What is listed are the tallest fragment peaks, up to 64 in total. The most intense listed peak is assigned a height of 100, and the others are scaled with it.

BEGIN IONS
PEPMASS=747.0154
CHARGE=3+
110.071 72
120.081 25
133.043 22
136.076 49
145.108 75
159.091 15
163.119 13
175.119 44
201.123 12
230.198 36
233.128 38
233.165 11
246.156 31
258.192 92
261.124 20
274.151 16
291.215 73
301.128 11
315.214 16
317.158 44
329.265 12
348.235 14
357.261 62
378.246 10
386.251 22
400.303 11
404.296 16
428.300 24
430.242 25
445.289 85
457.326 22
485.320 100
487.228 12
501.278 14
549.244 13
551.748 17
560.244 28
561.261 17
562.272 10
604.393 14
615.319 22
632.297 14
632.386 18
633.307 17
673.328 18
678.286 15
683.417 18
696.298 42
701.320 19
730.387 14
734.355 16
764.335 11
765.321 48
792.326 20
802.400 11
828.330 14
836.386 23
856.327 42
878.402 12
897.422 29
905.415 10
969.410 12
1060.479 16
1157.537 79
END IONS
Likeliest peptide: (+144.10)-TM(+15.99)SSEC(+57.02)LLPYYTAHSYR
Reliability: very strong, 99%
Mods: an iTRAQ 4-plex tag on the N-terminus, oxidation on M2 and carbamidomethylation on C6; Monoisotopic mass: 2238.0207 Da; Error: +1.6 ppm; Explained intensity: 38%; Bonds covered: 11 of 16; Source protein: Golgi-associated RAB2B interactor protein 3 (Garin3, Q5STT6); Location: 7-23; Residues whose order the peaks leave open: M2-E5, H14-Y16
Peak assignments: imm(H) = 110.071, imm(C(cam)) = 133.043, imm(Y) = 136.076, intact tag = 145.108, y1 = 175.119, b1 = 246.156, y5++ = 317.158, b4-H2O = 549.244, y4 = 562.272, b5-CH4SO = 632.297, y5 = 633.307, b5-H2O = 678.286, b5 = 696.298, y6 = 734.355, b6-CH4SO = 792.326, a6 = 828.330, b6 = 856.327, y7 = 897.422, b7-CH4SO = 905.415, b7 = 969.410, y8 = 1060.479, y9 = 1157.537

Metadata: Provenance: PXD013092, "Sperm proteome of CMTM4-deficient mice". The sample under study is from Mus musculus. Sample conditions: material: sperm; itraq mix: Cmtm4 knockout and wild type. enzyme=trypsin. Spectra from Q Exactive.